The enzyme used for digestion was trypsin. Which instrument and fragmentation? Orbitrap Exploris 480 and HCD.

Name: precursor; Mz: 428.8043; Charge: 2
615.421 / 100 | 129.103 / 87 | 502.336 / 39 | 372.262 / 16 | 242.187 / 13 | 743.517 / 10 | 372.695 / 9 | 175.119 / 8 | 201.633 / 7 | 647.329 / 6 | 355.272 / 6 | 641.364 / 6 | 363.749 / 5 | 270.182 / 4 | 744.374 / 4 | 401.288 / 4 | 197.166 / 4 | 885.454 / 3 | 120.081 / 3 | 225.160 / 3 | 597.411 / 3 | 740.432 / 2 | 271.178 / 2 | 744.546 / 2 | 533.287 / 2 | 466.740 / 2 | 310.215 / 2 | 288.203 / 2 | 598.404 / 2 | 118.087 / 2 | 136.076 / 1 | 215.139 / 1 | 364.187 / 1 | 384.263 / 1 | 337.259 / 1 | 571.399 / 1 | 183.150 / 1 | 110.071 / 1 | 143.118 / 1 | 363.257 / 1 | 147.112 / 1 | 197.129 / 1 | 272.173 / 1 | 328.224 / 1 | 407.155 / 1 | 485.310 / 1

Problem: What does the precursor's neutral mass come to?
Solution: Result 855.594 Da; calc: (m/z − 1.00728) × 2.

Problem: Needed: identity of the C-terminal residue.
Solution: Arginine, i.e. R.

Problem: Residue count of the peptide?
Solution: The peptide has 7 residues.

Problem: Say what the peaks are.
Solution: y1 175.119 | int IT-H2O 197.129 | int IT 215.139 | b2-NH3 225.160 | b2 242.187 | y2-NH3 271.178 | y2 288.203 | int ITL-H2O 310.215 | int ITL 328.224 | b3-H2O 337.259 | b3 355.272 | y6-H2O++ 363.257 | y6-NH3++ 363.749 | y6++ 372.262 | y3-NH3 384.263 | y3 401.288 | y4-NH3 485.310 | y4 502.336 | y5-H2O 597.411 | y5 615.421 | y6 743.517

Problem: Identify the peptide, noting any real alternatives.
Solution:
1. LKITLIR, probability 99%

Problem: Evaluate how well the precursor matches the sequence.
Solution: The calculated m/z comes out at 428.8026, for an error of +4.1 ppm.

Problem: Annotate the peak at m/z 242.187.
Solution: The peak at m/z 242.187 is the ion b2, which here means the first 2 residues (LK), charge 1+.